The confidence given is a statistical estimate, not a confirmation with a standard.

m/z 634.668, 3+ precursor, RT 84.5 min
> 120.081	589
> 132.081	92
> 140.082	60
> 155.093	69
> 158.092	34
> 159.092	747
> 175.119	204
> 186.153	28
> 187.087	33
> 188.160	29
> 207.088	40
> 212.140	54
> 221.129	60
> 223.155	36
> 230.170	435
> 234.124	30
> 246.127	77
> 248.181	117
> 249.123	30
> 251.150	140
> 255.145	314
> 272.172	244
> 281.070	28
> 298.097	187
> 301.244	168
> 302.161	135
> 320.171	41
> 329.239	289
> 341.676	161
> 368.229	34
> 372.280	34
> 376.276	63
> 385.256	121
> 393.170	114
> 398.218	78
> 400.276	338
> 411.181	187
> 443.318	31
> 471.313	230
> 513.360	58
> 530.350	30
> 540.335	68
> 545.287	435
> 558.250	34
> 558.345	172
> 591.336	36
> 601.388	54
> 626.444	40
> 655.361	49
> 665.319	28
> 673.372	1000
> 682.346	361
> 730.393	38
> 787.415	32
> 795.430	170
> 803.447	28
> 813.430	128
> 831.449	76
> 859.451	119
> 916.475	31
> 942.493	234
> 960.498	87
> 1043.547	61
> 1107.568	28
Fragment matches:
  175.119 y1 +R
  272.172 y2 +P
  385.256 y3 +L
  545.287 y4 +C(cam)
  682.346 y5 +H
  341.676 y5^2+
  795.430 y6 +L
  398.218 y6^2+
  942.493 y7 +F
  1043.547 y8 +T
  329.239 b1 +(tmt)-V
  400.276 b2 +A
  471.313 b3 +A
  558.345 b4 +S
  673.372 b5 +D
  859.451 b6 +W
  960.498 b7 +T
  1107.568 b8 +F
  158.092 y1-NH3
  255.145 y2-NH3
  368.229 y3-NH3
  665.319 y5-NH3
  540.335 b4-H2O
  655.361 b5-H2O
  301.244 a1
  372.280 a2
  443.318 a3
  530.350 a4
  221.129 int. TF-CO
  223.155 int. LH-CO
  249.123 int. TF
  251.150 int. LH
  298.097 int. HC(cam)
  411.181 int. LHC(cam)
  558.250 int. FLHC(cam)
  120.081 Imm-F
  159.092 Imm-W
  230.170 intact tag
ID: (tmt)-VAASDWTFLHC(cam)LPR
Estimated confidence: very high, 99%
Alternative assignments: none close
Mods: a TMT 6/10/11-plex tag on the N-terminus and carbamidomethylation on C11; Theoretical neutral mass: 1900.9821 Da; Matched intensity: 83%; Taxon: Mus musculus

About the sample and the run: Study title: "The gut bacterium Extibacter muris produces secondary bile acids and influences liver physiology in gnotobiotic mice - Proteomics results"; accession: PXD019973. Species: Mus musculus. Sample details: material: liver. Digest: trypsin. Measured on Q Exactive HF.